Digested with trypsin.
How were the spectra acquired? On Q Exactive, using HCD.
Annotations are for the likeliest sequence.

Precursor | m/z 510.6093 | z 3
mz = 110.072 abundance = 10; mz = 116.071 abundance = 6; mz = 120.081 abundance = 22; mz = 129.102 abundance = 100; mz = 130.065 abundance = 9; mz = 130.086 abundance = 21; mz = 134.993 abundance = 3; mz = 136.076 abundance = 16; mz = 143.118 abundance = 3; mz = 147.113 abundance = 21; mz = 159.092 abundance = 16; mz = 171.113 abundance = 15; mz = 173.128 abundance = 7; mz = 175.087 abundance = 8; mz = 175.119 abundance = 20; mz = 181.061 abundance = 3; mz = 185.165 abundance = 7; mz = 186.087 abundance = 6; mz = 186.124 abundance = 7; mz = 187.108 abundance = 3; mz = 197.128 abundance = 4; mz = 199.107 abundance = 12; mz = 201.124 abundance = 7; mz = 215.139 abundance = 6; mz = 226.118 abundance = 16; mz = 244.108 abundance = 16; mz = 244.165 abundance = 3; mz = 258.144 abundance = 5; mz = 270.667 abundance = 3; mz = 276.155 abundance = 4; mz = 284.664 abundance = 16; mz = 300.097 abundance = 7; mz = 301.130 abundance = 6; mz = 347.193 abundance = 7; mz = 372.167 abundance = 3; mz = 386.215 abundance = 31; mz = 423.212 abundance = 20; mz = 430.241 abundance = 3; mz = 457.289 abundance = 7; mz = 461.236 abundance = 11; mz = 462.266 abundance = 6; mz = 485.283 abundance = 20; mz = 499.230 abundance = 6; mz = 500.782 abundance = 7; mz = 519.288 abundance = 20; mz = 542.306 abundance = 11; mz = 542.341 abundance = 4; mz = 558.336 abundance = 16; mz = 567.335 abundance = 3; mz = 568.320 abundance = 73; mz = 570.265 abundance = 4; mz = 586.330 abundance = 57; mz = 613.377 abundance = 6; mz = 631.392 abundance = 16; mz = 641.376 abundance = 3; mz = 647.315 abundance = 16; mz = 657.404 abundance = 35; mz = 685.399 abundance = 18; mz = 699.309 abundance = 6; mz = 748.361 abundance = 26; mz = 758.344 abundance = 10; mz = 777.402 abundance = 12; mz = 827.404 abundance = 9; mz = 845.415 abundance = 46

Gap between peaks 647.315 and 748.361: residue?
Observed 101.046, residue mass 101.048, matched to threonine (T).

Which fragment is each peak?
ion	m/z
y1 +K	147.113
y2 +E	276.155
y3 +A	347.193
y4 +N	461.236
y5 +W	647.315
y6 +T	748.361
y7 +P	845.415
y7++	423.212
b4	386.215
b5 +V	485.283
b6 +T	586.330
b7 +V	685.399
y1-H2O	129.102
y1-NH3	130.086
y2-H2O	258.144
y7-H2O	827.404
b6-H2O	568.320
b6-H2O++	284.664
a5	457.289
a6	558.336
a7	657.404
int AV-CO	143.118
int AV	171.113
int VT-CO	173.128
int NA	186.087
int VP	197.128
int PT	199.107
int VT	201.124
int WN	301.130
int WNA	372.167
int PTWN	499.230
int PTWNA	570.265
int PTWNAE	699.309
immonium W	159.092

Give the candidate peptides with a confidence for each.
RGTAVTVPTWNAEK [99%]